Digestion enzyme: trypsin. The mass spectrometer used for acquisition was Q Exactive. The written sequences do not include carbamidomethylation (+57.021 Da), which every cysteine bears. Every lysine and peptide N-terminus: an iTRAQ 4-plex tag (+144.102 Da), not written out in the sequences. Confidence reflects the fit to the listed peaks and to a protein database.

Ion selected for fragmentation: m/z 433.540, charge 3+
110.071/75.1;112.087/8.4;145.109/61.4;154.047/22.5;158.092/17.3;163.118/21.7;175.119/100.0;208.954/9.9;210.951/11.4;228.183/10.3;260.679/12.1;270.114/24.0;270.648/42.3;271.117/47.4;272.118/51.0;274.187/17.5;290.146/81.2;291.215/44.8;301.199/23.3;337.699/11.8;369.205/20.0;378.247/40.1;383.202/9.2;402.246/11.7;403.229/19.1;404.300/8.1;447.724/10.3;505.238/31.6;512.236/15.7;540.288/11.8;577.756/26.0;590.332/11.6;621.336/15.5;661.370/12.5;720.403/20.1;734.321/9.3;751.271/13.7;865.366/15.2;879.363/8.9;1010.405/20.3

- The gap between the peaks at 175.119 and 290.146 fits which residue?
  Spacing 115.027 -> aspartate (D), residue mass 115.027.

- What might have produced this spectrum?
  MKGCEDDR
Confidence: high, 99%

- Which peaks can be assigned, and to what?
  175.119 is y1, 290.146 is y2, 145.109 is whole tag, 505.238 is b6++, 158.092 is y1-NH3, 512.236 is y7++, 751.271 is y6, 447.724 is b5++, 383.202 is b4++, 112.087 is imm. R-NH3